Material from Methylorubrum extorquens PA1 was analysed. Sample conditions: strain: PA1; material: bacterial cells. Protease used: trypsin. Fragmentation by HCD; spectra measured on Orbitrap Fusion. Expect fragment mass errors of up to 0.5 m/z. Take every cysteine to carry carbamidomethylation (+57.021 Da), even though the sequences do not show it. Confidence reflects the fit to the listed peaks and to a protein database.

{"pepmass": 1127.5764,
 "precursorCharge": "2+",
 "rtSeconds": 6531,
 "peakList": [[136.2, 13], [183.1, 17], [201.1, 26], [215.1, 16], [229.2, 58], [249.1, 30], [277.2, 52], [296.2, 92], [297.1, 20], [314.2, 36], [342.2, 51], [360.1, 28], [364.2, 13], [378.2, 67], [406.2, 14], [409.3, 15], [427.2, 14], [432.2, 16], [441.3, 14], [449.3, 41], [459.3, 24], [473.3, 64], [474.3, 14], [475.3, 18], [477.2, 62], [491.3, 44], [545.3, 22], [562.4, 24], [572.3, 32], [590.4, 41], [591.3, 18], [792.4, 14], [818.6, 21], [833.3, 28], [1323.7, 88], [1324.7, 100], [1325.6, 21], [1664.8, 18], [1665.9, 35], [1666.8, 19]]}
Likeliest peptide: VTLYLPMIPEAAYAMLACAR
Confidence: good
Next best: none close
Modified residues: only the fixed ones | Formula: C102H164N24O27S3 | Calculated mass: 2253.1360 Da | Mass error: +1.0 ppm | Share of listed intensity explained: 48% | Cleavages seen: 7 of 19 | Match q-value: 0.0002 | Protein: Acetyl-coenzyme A synthetase (acsA, A9W5V0) | Species: Methylorubrum extorquens | Measured neutral mass: 2253.138 Da | Order taken from the database: V1-T2, Y4-L5, P6-M7, P9-Y13, A14-A17, C18-R20
Fragment ions: 136.2: immonium Y | 183.1: b2-H2O | 201.1: b2 | 229.2: y2-NH3 | 296.2: b3-H2O | 314.2: b3 | 406.2: y3 | 449.3: a4 | 459.3: b4-H2O or y4-H2O | 477.2: y4 or b4 | 562.4: a5 | 572.3: y5-H2O or b5-H2O | 590.4: y5 or b5 | 792.4: y7 | 818.6: b7 | 833.3: y15(2+) | 1323.7: y12 | 1664.8: y15 or b15